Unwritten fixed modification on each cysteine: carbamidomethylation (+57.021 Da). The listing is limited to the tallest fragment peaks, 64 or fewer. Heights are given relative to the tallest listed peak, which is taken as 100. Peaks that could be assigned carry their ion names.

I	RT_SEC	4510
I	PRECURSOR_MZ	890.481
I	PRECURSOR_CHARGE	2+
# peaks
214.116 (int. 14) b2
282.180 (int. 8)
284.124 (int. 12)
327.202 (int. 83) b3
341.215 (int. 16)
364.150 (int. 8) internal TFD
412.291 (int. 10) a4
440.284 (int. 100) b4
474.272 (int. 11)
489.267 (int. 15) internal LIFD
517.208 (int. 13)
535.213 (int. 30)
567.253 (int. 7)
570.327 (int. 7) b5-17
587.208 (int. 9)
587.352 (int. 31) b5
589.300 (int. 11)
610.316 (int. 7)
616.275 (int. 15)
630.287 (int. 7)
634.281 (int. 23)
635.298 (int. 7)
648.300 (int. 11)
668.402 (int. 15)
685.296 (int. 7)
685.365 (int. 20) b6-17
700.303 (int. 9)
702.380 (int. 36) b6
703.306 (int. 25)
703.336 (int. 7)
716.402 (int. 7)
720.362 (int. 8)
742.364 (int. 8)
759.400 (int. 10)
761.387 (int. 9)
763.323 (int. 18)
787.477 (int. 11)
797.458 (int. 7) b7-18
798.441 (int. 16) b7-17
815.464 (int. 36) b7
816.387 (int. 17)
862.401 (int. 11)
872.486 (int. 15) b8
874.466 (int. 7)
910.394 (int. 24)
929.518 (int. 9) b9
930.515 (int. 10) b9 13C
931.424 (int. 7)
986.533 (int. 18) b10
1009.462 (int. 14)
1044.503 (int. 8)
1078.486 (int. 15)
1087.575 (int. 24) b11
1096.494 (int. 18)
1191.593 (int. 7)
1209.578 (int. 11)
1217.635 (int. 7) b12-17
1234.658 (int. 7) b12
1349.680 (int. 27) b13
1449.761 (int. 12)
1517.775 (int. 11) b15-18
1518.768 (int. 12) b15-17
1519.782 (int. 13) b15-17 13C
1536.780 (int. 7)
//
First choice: NVLIFDLGGGTFDVSIL
Probability correct: 99%
Modifications: none
Monoisotopic mass: 1778.9455 Da
Intensity explained: 53%
Measured neutral mass: 1778.947 Da
Residues whose order the peaks leave open: N1-V2, V14-L17

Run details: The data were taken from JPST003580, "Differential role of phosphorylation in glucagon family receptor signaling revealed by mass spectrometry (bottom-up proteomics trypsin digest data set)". The analysed material came from Homo sapiens. Recorded for this sample: strain: FreeStyle 293-F; material: cells; treatment: biotinylated GCGR antagonist; dose: 1 µM; time: 10 min. Digestion enzyme: trypsin.